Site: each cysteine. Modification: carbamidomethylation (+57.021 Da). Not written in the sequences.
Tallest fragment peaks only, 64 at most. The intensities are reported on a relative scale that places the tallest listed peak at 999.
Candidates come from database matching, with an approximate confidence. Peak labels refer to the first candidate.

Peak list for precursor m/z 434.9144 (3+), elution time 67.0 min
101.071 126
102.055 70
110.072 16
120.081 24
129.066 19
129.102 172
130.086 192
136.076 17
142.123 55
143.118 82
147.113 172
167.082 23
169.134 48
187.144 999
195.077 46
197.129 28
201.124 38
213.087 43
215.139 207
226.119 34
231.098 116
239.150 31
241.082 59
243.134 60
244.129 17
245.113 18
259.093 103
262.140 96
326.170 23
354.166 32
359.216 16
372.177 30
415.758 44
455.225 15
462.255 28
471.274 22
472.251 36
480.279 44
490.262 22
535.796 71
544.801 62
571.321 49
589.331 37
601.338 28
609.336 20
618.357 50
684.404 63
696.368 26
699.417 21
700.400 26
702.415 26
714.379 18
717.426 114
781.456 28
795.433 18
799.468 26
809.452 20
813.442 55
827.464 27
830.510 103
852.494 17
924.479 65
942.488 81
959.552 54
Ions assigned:
- 102.06: E immonium
- 129.10: y1-H2O
- 130.09: y1-NH3
- 147.11: y1
- 187.14: a2
- 197.13: b2-H2O
- 201.12: int. SL
- 215.14: b2
- 231.10: int. EE-CO
- 241.08: int. EE-H2O
- 243.13: int. LE
- 244.13: y2-H2O
- 245.11: y2-NH3
- 259.09: int. EE
- 262.14: y2
- 326.17: b3-H2O
- 354.17: int. LEE-H2O
- 359.22: y6(2+)
- 372.18: int. LEE
- 415.76: y7(2+)
- 462.26: y4
- 471.27: y8-H2O(2+)
- 472.25: int. RSLD
- 480.28: y8(2+)
- 535.80: y9-H2O(2+)
- 544.80: y9(2+)
- 601.34: y10(2+)
- 618.36: y5
- 699.42: y6-H2O
- 700.40: y6-NH3
- 717.43: y6
- 830.51: y7
- 959.55: y8
Candidates:
1) TLEEIVRSLDK [near certain, 99%]
Monoisotopic mass: 1301.7191 Da; Mass error: +1.8 ppm; Intensity explained: 73%; Cleavages seen: 9 of 10; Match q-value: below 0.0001; Residues whose order the peaks leave open: S8-L9

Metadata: In terms of species, the sample is from Mus musculus. Conditions of this sample: fraction: SAX fraction pH 3. Digestion enzyme: trypsin. Fragmentation mode: HCD.